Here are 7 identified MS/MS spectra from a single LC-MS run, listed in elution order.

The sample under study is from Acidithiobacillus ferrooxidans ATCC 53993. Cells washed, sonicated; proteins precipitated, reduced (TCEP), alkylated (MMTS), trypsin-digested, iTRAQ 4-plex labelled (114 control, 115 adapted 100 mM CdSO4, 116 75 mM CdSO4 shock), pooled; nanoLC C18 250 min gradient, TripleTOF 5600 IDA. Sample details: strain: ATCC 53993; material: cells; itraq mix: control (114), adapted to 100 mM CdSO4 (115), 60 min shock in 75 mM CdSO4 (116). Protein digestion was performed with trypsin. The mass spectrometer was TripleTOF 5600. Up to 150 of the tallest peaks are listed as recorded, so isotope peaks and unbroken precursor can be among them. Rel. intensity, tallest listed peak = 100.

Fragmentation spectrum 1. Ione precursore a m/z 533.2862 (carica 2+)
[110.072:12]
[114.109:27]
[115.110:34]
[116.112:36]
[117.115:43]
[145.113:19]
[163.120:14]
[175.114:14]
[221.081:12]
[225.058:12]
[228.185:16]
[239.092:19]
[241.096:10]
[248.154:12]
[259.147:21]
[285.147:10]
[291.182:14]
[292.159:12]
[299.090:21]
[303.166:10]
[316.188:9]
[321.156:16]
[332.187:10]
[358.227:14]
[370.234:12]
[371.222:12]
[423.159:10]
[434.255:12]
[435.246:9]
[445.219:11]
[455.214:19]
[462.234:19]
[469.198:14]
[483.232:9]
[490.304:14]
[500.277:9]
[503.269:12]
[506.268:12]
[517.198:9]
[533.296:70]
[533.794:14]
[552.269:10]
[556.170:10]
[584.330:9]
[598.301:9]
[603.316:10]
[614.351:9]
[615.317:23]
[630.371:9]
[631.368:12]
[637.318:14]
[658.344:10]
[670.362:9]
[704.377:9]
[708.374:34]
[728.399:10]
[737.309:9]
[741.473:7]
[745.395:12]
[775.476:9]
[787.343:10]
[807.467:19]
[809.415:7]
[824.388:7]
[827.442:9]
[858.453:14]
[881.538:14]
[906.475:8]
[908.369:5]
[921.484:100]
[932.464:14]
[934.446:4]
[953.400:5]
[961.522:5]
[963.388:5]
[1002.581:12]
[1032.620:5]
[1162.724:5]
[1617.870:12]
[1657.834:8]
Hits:
  [+144.1021]-NVAGELYR, probability 0.90
Ion assignments: 637.318 -> y_5, 708.374 -> y_6, 259.147 -> b_1, 358.227 -> b_2, 615.317 -> b_5, 728.399 -> b_6, 321.156 -> y_2-NH3, 598.301 -> b_5-NH3, 114.109 -> reporter ion, 115.110 -> reporter ion, 116.112 -> reporter ion, 117.115 -> reporter ion

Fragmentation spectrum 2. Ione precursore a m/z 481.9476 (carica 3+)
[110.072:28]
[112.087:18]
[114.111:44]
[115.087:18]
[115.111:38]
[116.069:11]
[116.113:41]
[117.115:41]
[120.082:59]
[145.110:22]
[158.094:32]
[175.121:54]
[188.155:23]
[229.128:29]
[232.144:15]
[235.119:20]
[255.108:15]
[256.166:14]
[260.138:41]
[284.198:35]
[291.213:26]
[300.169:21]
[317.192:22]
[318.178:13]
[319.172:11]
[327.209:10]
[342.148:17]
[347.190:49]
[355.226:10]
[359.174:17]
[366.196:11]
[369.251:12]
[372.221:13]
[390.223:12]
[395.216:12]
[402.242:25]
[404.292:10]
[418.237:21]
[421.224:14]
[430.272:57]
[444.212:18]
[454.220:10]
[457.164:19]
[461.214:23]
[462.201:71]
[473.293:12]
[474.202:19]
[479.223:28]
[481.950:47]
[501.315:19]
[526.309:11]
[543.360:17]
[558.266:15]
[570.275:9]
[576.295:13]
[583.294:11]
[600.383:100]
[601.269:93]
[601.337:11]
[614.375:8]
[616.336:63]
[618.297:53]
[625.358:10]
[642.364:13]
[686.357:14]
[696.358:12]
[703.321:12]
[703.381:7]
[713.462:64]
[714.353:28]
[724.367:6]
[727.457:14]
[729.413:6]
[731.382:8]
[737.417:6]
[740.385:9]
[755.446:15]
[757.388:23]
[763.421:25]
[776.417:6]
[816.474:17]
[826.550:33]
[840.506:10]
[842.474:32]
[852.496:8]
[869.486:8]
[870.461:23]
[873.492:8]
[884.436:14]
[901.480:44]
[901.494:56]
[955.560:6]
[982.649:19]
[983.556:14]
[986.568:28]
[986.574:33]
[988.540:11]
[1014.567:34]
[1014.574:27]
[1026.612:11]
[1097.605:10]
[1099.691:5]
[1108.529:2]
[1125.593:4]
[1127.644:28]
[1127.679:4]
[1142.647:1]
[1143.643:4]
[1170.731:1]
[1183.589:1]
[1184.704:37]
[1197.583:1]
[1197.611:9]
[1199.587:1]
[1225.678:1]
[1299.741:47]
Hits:
  [+144.1021]-DSDRILGILAAR, probability 0.99
Ion assignments: 175.121 -> y_1, 317.192 -> y_3, 430.272 -> y_4, 543.360 -> y_5, 600.383 -> y_6, 713.462 -> y_7, 826.550 -> y_8, 982.649 -> y_9, 1184.704 -> y_11, 260.138 -> b_1, 462.201 -> b_3, 618.297 -> b_4, 731.382 -> b_5, 366.196 -> b_5++, 901.480 -> b_7, 1014.567 -> b_8, 1127.644 -> b_9, 158.094 -> y_1-NH3, 229.128 -> y_2-NH3, 300.169 -> y_3-NH3, 601.269 -> b_4-NH3, 714.353 -> b_5-NH3, 232.144 -> a_1, 319.172 -> a_2, 703.381 -> a_5, 873.492 -> a_7, 986.574 -> a_8, 481.950 -> prec+++, 256.166 -> int. LAA, 284.198 -> int. ILG, 369.251 -> int. ILAA, 112.087 -> imm. R-NH3, 145.110 -> whole tag, 114.111 -> reporter ion, 115.111 -> reporter ion, 116.113 -> reporter ion, 117.115 -> reporter ion

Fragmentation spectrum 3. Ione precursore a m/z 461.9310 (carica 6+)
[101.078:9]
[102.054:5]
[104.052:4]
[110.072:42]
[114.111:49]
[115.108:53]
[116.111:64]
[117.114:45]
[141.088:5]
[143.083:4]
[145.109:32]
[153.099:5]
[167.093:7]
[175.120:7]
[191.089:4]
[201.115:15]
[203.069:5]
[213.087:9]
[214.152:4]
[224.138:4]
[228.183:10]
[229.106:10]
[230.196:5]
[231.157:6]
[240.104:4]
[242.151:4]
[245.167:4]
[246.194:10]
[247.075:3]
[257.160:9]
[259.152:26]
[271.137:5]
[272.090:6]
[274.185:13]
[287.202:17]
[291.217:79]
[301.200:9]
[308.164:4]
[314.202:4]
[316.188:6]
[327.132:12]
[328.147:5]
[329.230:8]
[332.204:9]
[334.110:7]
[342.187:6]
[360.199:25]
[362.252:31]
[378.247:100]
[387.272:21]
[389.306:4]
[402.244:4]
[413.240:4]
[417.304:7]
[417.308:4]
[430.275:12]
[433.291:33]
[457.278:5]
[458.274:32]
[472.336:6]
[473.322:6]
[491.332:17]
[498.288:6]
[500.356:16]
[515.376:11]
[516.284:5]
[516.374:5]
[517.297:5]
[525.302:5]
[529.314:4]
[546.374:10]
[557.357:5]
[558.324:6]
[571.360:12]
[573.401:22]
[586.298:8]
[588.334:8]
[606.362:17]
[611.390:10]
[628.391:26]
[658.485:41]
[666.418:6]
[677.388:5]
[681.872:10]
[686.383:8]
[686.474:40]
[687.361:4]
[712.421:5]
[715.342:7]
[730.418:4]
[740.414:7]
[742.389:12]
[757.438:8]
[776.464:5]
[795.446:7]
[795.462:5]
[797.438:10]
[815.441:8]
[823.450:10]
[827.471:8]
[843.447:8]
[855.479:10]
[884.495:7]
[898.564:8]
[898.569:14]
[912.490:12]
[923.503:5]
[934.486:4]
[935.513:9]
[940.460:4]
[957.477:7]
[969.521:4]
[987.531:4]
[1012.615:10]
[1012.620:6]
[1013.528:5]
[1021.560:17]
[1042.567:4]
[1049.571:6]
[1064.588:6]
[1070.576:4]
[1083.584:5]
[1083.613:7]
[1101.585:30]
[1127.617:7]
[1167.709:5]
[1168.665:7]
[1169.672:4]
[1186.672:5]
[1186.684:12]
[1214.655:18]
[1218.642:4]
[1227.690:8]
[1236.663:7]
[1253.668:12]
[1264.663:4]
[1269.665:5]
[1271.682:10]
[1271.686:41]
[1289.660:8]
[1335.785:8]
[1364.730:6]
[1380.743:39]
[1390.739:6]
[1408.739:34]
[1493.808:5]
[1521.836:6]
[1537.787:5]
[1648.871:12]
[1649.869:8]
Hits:
  [+144.1021]-NTPEEK[+144.1021]GGIGHIQLPMVADLSK[+144.1021], probability 0.99
Ion assignments: 291.217 -> y_1, 378.247 -> y_2, 491.332 -> y_3, 606.362 -> y_4, 677.388 -> y_5, 776.464 -> y_6, 259.152 -> b_1, 360.199 -> b_2, 586.298 -> b_4, 715.342 -> b_5, 987.531 -> b_6, 1101.585 -> b_8, 1214.655 -> b_9, 1271.682 -> b_10, 1408.739 -> b_11, 1521.836 -> b_12, 588.334 -> b_14+++, 274.185 -> y_1-NH3, 473.322 -> y_3-H2O, 1227.690 -> y_10-H2O, 342.187 -> b_2-H2O, 969.521 -> b_6-H2O, 1083.584 -> b_8-H2O, 1253.668 -> b_10-H2O, 1390.739 -> b_11-H2O, 231.157 -> a_1, 332.204 -> a_2, 1186.672 -> a_9, 1380.743 -> a_11, 742.389 -> int. PEEK[+144.1021]GG, 102.054 -> imm. E, 104.052 -> imm. M, 110.072 -> imm. H, 145.109 -> whole tag, 114.111 -> reporter ion, 115.108 -> reporter ion, 116.111 -> reporter ion, 117.114 -> reporter ion

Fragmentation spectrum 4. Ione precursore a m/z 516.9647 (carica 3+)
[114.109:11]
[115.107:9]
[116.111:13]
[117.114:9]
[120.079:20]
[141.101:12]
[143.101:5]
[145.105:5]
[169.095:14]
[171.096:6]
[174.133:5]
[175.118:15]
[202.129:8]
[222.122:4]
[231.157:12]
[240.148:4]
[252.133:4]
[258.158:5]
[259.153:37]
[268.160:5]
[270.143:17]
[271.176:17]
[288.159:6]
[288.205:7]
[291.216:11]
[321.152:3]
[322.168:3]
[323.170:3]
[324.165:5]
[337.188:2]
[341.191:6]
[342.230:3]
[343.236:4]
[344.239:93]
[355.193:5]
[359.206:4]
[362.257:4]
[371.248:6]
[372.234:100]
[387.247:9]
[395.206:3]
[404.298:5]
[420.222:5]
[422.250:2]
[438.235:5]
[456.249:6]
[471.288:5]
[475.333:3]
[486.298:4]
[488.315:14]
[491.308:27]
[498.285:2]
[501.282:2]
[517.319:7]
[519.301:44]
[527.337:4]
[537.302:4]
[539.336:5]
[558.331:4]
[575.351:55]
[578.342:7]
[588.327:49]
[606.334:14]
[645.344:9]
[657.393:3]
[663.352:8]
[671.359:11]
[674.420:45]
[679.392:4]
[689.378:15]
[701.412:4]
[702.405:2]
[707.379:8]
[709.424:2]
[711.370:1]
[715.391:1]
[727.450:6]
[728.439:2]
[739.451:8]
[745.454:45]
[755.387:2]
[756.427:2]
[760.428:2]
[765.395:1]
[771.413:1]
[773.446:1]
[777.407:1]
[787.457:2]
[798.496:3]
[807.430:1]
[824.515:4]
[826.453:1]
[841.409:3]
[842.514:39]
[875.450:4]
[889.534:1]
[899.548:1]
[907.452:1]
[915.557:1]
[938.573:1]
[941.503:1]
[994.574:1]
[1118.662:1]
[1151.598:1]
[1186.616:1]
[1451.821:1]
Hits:
  [+144.1021]-GGLFSTPAVSTVIR, probability 0.99
Ion assignments: 175.118 -> y_1, 288.205 -> y_2, 488.315 -> y_4, 575.351 -> y_5, 674.420 -> y_6, 745.454 -> y_7, 842.514 -> y_8, 202.129 -> b_1, 259.153 -> b_2, 372.234 -> b_3, 519.301 -> b_4, 606.334 -> b_5, 707.379 -> b_6, 271.176 -> y_2-NH3, 471.288 -> y_4-NH3, 558.331 -> y_5-NH3, 657.393 -> y_6-NH3, 727.450 -> y_7-H2O, 728.439 -> y_7-NH3, 824.515 -> y_8-H2O, 501.282 -> b_4-H2O, 588.327 -> b_5-H2O, 689.378 -> b_6-H2O, 174.133 -> a_1, 231.157 -> a_2, 344.239 -> a_3, 491.308 -> a_4, 578.342 -> a_5, 141.101 -> int. PA-CO, 169.095 -> int. PA, 252.133 -> int. TPA-H2O, 270.143 -> int. TPA, 355.193 -> int. PAVS, 120.079 -> imm. F, 114.109 -> reporter ion, 115.107 -> reporter ion, 116.111 -> reporter ion, 117.114 -> reporter ion

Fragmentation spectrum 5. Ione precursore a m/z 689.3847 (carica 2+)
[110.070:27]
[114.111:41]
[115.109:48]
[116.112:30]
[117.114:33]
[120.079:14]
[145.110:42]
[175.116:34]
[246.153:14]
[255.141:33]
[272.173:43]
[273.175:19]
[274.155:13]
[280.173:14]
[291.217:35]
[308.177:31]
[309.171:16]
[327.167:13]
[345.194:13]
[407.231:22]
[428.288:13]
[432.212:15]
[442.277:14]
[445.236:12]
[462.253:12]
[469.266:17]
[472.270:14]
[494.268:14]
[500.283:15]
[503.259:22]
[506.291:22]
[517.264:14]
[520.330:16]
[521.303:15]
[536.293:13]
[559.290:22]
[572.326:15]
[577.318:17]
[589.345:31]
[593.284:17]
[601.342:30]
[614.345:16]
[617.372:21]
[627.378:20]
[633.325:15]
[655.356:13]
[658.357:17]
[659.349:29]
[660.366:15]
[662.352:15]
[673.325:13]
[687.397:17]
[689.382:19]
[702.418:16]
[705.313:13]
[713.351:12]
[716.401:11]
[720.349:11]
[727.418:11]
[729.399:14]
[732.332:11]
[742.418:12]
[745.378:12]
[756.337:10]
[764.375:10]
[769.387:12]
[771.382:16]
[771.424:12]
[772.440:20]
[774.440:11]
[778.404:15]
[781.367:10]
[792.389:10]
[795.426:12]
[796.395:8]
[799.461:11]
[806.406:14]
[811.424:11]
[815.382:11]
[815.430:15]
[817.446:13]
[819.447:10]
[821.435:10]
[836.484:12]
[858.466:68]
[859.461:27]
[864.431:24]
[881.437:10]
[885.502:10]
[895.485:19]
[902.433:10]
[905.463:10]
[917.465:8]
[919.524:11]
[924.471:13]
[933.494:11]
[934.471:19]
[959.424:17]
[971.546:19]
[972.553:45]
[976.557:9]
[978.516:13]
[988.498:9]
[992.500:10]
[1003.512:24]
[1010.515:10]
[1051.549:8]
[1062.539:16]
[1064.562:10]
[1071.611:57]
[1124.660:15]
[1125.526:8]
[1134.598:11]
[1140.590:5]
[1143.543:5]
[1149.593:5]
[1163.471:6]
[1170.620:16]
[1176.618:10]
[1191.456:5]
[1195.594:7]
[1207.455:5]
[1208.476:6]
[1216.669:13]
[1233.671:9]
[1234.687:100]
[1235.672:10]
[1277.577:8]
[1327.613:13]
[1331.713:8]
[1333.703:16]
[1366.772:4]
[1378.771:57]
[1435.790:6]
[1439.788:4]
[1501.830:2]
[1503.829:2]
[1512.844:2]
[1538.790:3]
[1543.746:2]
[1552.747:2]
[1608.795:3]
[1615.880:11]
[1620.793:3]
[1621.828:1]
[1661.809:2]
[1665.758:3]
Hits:
  [+144.1021]-YVLSLGSLEPR, probability 0.99
Ion assignments: 175.116 -> y_1, 272.173 -> y_2, 601.342 -> y_5, 658.357 -> y_6, 771.424 -> y_7, 858.466 -> y_8, 971.546 -> y_9, 308.177 -> b_1, 520.330 -> b_3, 255.141 -> y_2-NH3, 589.345 -> b_4-H2O, 702.418 -> b_5-H2O, 280.173 -> a_1, 145.110 -> whole tag, 114.111 -> reporter ion, 115.109 -> reporter ion, 116.112 -> reporter ion, 117.114 -> reporter ion, 273.175 -> y_2 isotope

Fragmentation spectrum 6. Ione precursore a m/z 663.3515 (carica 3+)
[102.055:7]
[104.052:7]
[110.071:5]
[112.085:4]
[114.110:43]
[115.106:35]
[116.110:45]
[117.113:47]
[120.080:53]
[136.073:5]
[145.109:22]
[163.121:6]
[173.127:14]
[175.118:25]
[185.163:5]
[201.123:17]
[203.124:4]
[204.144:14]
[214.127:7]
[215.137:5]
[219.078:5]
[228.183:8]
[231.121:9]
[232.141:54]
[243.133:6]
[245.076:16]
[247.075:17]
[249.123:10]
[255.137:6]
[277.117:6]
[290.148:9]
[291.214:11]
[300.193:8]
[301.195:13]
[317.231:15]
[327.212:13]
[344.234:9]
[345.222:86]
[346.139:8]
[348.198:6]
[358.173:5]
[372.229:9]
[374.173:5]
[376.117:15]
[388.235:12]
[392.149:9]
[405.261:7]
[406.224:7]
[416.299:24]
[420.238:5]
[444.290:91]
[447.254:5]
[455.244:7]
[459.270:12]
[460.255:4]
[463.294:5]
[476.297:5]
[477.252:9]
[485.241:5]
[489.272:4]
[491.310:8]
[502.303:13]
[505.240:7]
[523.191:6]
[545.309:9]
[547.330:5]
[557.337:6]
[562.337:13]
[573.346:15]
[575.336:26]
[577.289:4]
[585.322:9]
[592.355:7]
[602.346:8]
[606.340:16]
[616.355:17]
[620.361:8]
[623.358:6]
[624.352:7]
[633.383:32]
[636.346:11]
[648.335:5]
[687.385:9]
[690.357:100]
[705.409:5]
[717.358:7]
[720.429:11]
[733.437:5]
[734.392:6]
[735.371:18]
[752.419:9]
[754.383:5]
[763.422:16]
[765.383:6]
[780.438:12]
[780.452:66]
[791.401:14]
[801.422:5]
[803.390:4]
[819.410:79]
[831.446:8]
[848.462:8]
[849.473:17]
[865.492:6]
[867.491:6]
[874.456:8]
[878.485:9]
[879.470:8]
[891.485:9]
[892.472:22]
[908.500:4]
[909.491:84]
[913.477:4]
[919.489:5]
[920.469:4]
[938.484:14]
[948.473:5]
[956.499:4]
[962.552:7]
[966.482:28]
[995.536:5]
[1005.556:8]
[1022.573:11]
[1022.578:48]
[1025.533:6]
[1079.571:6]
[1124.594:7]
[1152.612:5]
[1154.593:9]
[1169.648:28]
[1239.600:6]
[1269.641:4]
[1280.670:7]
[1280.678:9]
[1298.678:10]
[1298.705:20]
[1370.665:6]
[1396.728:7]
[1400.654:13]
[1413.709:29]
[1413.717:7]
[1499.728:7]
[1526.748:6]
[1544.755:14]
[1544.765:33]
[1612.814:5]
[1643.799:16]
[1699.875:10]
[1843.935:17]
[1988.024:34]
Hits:
  [+144.1021]-SLVMDEFLEFAK[+144.1021]DR, probability 0.99
Ion assignments: 175.118 -> y_1, 290.148 -> y_2, 562.337 -> y_3, 633.383 -> y_4, 780.452 -> y_5, 909.491 -> y_6, 455.244 -> y_6++, 1022.573 -> y_7, 1169.648 -> y_8, 585.322 -> y_8++, 1298.678 -> y_9, 1413.717 -> y_10, 1544.755 -> y_11, 1643.799 -> y_12, 232.141 -> b_1, 345.222 -> b_2, 444.290 -> b_3, 575.336 -> b_4, 690.357 -> b_5, 819.410 -> b_6, 966.482 -> b_7, 1079.571 -> b_8, 545.309 -> y_3-NH3, 616.355 -> y_4-NH3, 763.422 -> y_5-NH3, 891.485 -> y_6-H2O, 892.472 -> y_6-NH3, 1005.556 -> y_7-NH3, 1152.612 -> y_8-NH3, 1280.678 -> y_9-H2O, 1526.748 -> y_11-H2O, 327.212 -> b_2-H2O, 948.473 -> b_7-H2O, 204.144 -> a_1, 317.231 -> a_2, 416.299 -> a_3, 1988.024 -> prec, 215.137 -> int. LE-CO, 219.078 -> int. MD-CO, 243.133 -> int. LE, 245.076 -> int. DE, 247.075 -> int. MD, 249.123 -> int. EF-CO, 277.117 -> int. EF, 376.117 -> int. MDE, 459.270 -> int. AK[+144.1021]D, 491.310 -> int. FAK[+144.1021], 102.055 -> imm. E, 104.052 -> imm. M, 112.085 -> imm. R-NH3, 120.080 -> imm. F, 145.109 -> whole tag, 114.110 -> reporter ion, 115.106 -> reporter ion, 116.110 -> reporter ion, 117.113 -> reporter ion

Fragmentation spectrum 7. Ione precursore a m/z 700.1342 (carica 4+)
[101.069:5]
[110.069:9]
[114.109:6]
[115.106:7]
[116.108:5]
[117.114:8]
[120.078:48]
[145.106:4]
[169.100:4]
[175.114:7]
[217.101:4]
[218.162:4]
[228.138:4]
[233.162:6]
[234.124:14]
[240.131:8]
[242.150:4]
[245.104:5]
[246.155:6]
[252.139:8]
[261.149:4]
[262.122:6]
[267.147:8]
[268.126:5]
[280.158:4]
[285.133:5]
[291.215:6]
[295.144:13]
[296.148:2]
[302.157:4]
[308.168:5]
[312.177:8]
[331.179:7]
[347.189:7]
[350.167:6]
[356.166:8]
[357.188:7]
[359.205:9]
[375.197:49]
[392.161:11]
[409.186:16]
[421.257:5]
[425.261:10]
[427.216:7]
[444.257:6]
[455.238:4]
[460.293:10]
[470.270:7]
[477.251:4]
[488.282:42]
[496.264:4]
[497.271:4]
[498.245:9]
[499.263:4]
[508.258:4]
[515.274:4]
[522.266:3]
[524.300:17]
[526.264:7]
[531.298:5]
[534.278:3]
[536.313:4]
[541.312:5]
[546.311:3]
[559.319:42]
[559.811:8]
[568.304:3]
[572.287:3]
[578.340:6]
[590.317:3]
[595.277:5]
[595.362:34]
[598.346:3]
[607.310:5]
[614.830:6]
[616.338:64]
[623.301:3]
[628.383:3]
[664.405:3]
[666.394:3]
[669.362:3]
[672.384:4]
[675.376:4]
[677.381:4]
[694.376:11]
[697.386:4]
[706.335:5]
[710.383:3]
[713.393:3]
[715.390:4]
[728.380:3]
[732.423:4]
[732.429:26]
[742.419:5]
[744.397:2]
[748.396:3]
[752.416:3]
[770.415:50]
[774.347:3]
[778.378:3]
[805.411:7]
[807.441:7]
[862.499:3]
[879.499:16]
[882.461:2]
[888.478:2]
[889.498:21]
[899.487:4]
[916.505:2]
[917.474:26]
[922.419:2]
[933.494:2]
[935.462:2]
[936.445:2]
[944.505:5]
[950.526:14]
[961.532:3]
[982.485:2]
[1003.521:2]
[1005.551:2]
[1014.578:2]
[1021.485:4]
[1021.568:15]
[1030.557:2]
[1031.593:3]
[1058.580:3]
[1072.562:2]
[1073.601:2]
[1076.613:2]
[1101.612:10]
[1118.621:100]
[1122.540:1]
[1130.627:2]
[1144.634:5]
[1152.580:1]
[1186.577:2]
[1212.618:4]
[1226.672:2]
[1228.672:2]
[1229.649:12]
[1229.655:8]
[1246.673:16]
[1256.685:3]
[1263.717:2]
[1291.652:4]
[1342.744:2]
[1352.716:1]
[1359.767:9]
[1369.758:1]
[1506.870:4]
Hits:
  [+144.1021]-TEIAGPGFINFFLQPAAFHAVIHR, probability 0.99
Ion assignments: 312.177 -> y_2, 425.261 -> y_3, 595.362 -> y_5, 732.429 -> y_6, 879.499 -> y_7, 950.526 -> y_8, 1021.568 -> y_9, 1118.621 -> y_10, 559.811 -> y_10++, 1246.673 -> y_11, 1359.767 -> y_12, 246.155 -> b_1, 375.197 -> b_2, 488.282 -> b_3, 559.319 -> b_4, 616.338 -> b_5, 713.393 -> b_6, 770.415 -> b_7, 917.474 -> b_8, 1030.557 -> b_9, 1291.652 -> b_11, 578.340 -> y_5-NH3, 715.390 -> y_6-NH3, 933.494 -> y_8-NH3, 1101.612 -> y_10-NH3, 1229.655 -> y_11-NH3, 1342.744 -> y_12-NH3, 357.188 -> b_2-H2O, 470.270 -> b_3-H2O, 541.312 -> b_4-H2O, 752.416 -> b_7-H2O, 899.487 -> b_8-H2O, 218.162 -> a_1, 460.293 -> a_3, 742.419 -> a_7, 240.131 -> int. PAA, 242.150 -> int. LQ, 267.147 -> int. FF-CO, 285.133 -> int. FH, 295.144 -> int. FF, 409.186 -> int. NFF, 421.257 -> int. HAVI, 455.238 -> int. FHAV, 522.266 -> int. FINF, 110.069 -> imm. H, 120.078 -> imm. F, 114.109 -> reporter ion, 115.106 -> reporter ion, 116.108 -> reporter ion, 117.114 -> reporter ion, 296.148 -> int. FF isotope